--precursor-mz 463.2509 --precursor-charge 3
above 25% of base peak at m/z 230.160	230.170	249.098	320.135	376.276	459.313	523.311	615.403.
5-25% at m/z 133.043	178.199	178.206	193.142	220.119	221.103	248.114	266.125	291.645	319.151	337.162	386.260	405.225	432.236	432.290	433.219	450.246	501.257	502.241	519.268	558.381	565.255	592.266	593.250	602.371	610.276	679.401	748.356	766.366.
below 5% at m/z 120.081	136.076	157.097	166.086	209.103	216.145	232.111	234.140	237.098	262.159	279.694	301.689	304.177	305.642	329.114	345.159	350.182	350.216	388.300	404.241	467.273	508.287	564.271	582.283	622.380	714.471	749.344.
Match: QHALC[Carbamidomethyl]VGVM[Oxidation]K[TMT6plex] [very high]
Mods: carbamidomethylation on C5, oxidation on M9 and a TMT 6/10/11-plex tag on K10; Molecular formula: C56[13C]4H103N16[15N]O16S2; Error: -0.4 ppm; Matched intensity: 77%; From protein: Malignant T-cell-amplified sequence 1 (Mcts1, Q9DB27); Location: 140-149; Taxon: Mus musculus
Marked peaks:
133.043 imm. C(cam)
157.097 internal-VG
209.103 internal-HA
230.160 y2-CH4SO^2
230.170 tag ion
248.114 b2-H2O
249.098 b2-NH3
262.159 y2^2
266.125 b2
305.642 b5^2
319.151 b3-H2O
320.135 b3-NH3
337.162 b3
345.159 internal-ALC[Carbamidomethyl]
376.276 y1
432.236 b4-H2O
433.219 b8^2
450.246 b4
459.313 y2-CH4SO
523.311 y2
558.381 y3-CH4SO
582.283 a5
592.266 b5-H2O
593.250 b5-NH3
610.276 b5
615.403 y4-CH4SO
622.380 y3
679.401 y4
714.471 y5-CH4SO
748.356 b7-H2O
749.344 b7-NH3
766.366 b7

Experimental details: The biological source of the sample is Mus musculus. Experimental condition: run type: fraction series; material: liver; genotype: Hlcs floxed; time: 24 h fasted; tmt mix: eGFP-injected control and iCre-injected Hlcs liver knockout; fraction: 15. The proteins were cleaved with trypsin. Note that the data were acquired on Orbitrap Fusion Lumos with HCD fragmentation.